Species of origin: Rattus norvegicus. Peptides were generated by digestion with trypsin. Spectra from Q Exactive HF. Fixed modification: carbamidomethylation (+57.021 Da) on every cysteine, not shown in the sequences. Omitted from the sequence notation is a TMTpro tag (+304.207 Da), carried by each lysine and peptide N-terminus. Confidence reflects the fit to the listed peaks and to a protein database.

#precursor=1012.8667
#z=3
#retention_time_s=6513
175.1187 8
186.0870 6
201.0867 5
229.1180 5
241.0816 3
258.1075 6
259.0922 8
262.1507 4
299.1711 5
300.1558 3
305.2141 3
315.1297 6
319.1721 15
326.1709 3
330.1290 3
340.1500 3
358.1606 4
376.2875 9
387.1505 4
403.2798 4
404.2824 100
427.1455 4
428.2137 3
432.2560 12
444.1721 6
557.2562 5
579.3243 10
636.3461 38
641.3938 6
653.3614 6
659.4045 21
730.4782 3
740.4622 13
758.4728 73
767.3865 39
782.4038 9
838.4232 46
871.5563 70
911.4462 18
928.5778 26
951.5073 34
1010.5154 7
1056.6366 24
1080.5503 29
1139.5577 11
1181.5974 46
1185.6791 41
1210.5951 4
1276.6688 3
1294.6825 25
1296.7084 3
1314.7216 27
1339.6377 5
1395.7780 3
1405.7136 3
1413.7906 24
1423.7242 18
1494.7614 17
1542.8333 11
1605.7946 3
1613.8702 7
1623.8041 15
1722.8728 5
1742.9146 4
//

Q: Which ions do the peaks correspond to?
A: [(175.1187, "y1"), (262.1507, "y2"), (319.1721, "y3"), (432.2560, "y4"), (579.3243, "y5"), (636.3461, "y6"), (767.3865, "y7"), (838.4232, "y8"), (951.5073, "y9"), (1080.5503, "y10"), (1181.5974, "y11"), (1294.6825, "y12"), (1423.7242, "y13"), (1494.7614, "y14"), (1623.8041, "y15"), (1722.8728, "y16"), (404.2824, "b1"), (659.4045, "b4"), (758.4728, "b5"), (871.5563, "b6"), (928.5778, "b7"), (1056.6366, "b8"), (1185.6791, "b9"), (1314.7216, "b10"), (1413.7906, "b11"), (1542.8333, "b12"), (1613.8702, "b13"), (1742.9146, "b14"), (1276.6688, "y12-H2O"), (1405.7136, "y13-H2O"), (1605.7946, "y15-H2O"), (641.3938, "b4-H2O"), (740.4622, "b5-H2O"), (1296.7084, "b10-H2O"), (1395.7780, "b11-H2O"), (376.2875, "a1"), (730.4782, "a5"), (186.0870, "int GQ"), (201.0867, "int EA"), (229.1180, "int EV"), (241.0816, "int EE-H2O"), (258.1075, "int QE"), (259.0922, "int EE"), (299.1711, "int LGQ"), (300.1558, "int VEA"), (315.1297, "int GQE"), (330.1290, "int EAE"), (340.1500, "int EEV-H2O"), (358.1606, "int EEV"), (387.1505, "int QEE"), (428.2137, "int LGQE"), (444.1721, "int GQEE"), (305.2141, "cleaved tag")]

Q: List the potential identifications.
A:
#1 VPGTVLGQEEVEAELTELAMGFLGSR 0.99

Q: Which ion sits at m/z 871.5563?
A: That's b6 at m/z 871.5563, in other words the first 6 residues (VPGTVL), charge 1+.

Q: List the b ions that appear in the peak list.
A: b1, b4, b5, b6, b7, b8, b9, b10, b11, b12, b13 and b14.

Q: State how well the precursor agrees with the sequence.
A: The expected m/z is 1012.8676, making the error -0.9 ppm.

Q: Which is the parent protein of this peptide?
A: Protein phosphatase 1F (Ppm1f, Q9WVR7), residues 43 to 68.